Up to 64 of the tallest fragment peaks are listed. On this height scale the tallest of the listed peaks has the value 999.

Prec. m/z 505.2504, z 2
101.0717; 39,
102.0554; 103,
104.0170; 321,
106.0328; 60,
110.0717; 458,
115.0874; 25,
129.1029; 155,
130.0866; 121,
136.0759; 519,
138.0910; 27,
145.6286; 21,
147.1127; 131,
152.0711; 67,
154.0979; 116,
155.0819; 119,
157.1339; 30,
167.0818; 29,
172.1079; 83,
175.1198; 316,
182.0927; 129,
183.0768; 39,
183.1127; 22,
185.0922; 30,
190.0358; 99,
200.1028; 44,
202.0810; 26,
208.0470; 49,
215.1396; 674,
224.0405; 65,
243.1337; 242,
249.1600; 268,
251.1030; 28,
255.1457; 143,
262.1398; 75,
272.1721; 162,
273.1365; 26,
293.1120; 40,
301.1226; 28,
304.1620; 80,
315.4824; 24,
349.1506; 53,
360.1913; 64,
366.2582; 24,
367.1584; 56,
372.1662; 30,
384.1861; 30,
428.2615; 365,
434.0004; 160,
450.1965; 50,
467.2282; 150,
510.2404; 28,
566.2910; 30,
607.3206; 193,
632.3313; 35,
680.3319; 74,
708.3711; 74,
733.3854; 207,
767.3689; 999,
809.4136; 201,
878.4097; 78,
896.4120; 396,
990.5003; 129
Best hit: IESNVYER
Est. probability: 0.99
PTMs: none; Formula: C43H68N12O16; Calculated monoisotopic mass: 1008.4876 Da; Precursor error: -1.4 ppm; Share of listed intensity explained: 45%; Bond coverage: 7 of 7; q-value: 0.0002; Source protein: Nitrogen regulatory PII-like protein (nrgB, Q07428); Species: Bacillus subtilis; Precursor neutral mass: 1008.486 Da
Peak assignments: 175.1198 = y1, 304.1620 = y2, 467.2282 = y3, 566.2910 = y4, 680.3319 = y5, 767.3689 = y6, 384.1861 = y6 2+, 896.4120 = y7, 243.1337 = b2, 450.1965 = y3-NH3, 878.4097 = y7-H2O, 215.1396 = a2, 202.0810 = internal SN, 293.1120 = internal YE, 102.0554 = Imm-E, 136.0759 = Imm-Y

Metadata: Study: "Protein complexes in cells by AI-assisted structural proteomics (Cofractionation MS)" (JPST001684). Sample origin: Bacillus subtilis subsp. subtilis str. 168. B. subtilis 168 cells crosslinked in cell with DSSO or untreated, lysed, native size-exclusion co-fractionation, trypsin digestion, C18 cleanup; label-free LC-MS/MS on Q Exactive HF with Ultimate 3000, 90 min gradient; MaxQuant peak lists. The sample: strain: 168. The protease here was trypsin.